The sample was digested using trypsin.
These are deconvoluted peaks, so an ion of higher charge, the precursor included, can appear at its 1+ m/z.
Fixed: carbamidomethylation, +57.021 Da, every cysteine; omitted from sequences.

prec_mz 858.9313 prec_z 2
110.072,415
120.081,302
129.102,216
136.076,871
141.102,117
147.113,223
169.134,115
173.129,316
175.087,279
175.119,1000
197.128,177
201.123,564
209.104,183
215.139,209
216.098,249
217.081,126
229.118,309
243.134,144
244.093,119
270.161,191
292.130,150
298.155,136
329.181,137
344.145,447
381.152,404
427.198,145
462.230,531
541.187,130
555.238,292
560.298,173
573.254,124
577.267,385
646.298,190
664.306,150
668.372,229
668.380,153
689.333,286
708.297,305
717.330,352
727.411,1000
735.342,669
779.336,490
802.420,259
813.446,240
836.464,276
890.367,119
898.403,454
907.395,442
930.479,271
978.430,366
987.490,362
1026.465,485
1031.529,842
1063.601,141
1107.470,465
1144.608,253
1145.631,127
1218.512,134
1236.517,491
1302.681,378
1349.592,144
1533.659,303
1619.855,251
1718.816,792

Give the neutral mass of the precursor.
1715.848 Da [(m/z − 1.00728) × 2].

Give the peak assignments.
* 175.119 = y1
* 1031.529 = y8
* 201.123 = a2
* 344.145 = b3
* 110.072 = imm. H
* 1302.681 = y11
* 229.118 = b2
* 120.081 = imm. F
* 555.238 = b6-H2O
* 689.333 = y5
* 930.479 = y7
* 802.420 = y6
* 1144.608 = y9
* 560.298 = y4
* 573.254 = b6
* 244.093 = internal DAG

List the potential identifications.
DLDAGTLTQIETFHR (99%)

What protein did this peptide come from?
Cytoplasmic FMR1-interacting protein (LOC118281268, A0A9R0E225, Spodoptera frugiperda), residues 581 to 595 (other genes whose proteins hold it: 1).

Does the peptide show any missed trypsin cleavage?
Missed sites: 0.

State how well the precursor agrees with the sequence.
The calculated m/z comes out at 858.9312, for an error of +0.1 ppm.